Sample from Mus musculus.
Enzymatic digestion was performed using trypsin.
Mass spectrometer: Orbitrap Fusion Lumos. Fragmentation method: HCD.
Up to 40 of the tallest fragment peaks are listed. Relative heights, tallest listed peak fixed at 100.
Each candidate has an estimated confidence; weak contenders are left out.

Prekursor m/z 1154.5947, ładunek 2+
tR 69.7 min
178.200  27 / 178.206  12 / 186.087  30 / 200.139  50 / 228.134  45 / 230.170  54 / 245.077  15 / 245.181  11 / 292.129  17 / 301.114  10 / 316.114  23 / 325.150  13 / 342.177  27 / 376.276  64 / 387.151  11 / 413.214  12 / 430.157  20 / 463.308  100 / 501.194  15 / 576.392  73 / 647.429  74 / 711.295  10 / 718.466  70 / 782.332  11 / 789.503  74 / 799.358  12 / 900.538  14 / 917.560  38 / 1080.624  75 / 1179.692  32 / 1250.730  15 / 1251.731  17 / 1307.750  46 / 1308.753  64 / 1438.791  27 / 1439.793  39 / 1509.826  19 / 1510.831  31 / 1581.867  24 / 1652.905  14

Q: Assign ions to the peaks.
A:
463.31 → y2
1080.62 → y8
647.43 → y4
789.50 → y6
576.39 → y3
718.47 → y5
376.28 → y1
1308.75 → y11 isotope
230.17 → whole tag
200.14 → a2
1307.75 → y11
228.13 → b2
1439.79 → y12 isotope
917.56 → y7
1179.69 → y9
1510.83 → y13 isotope
186.09 → int. NA
1438.79 → y12
342.18 → b3
316.11 → int. ADE
430.16 → int. NADE
1509.83 → y13
292.13 → int. YQ
1251.73 → y10 isotope
1250.73 → y10
245.08 → int. DE
900.54 → y7-NH3
325.15 → b3-NH3
799.36 → b8
413.21 → b4
387.15 → int. ADEA
782.33 → b8-NH3
301.11 → int. NAD
711.30 → b7-NH3

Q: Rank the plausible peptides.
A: NINADEAAAMGAVYQAAALSK(+229.16) - high, 99%

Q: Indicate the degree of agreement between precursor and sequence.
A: That is an error of +0.7 ppm, since the calculated m/z is 1154.5939.

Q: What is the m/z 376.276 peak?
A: What appears at m/z 376.276 is y1, namely the last residue (K), charge 1+.

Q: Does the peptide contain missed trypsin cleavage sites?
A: No.